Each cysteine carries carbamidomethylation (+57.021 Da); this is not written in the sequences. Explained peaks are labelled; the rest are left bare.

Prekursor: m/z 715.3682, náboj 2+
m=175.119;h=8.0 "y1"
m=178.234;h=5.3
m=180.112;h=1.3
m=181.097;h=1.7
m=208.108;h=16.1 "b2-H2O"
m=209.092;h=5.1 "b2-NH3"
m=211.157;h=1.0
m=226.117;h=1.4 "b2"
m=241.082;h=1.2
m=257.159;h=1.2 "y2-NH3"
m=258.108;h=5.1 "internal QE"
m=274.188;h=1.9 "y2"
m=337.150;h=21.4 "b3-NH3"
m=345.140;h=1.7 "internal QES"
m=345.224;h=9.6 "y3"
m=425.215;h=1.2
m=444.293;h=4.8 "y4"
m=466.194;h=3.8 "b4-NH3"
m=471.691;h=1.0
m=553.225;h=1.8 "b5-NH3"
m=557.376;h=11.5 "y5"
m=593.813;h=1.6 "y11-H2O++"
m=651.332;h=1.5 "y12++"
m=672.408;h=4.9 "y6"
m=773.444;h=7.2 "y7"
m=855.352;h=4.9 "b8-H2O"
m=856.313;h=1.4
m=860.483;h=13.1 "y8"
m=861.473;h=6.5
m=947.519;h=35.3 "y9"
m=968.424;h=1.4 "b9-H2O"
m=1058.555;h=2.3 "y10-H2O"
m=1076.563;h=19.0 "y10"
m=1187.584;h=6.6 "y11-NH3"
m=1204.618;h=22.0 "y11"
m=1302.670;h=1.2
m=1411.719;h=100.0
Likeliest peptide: QPQESSTDLVAVR
Chance of being right: 0.99
Modifications: none
Chemical formula: C59H100N18O23
Monoisotopic mass: 1428.7209 Da
Precursor mass error: +0.7 ppm
Intensity explained: 64%
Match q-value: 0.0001
Protein match: P-type Cu(+) transporter (LOC113499062, A0A7E5W3V5)
Residues: 21-33
Protein's organism: Trichoplusia ni

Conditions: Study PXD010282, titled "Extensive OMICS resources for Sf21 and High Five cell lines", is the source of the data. The study covers Spodoptera frugiperda and Trichoplusia ni. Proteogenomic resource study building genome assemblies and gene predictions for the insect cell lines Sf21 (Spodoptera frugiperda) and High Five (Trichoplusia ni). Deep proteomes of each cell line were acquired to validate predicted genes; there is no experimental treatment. The sample: strain: High Five; material: cells; extract: tryptic peptides, high pH reversed-phase prefractionated; method: MaxQuant Andromeda peak list, HCD FTMS. Digested with trypsin. The software merged each recognised isotope cluster into one peak at charge 1.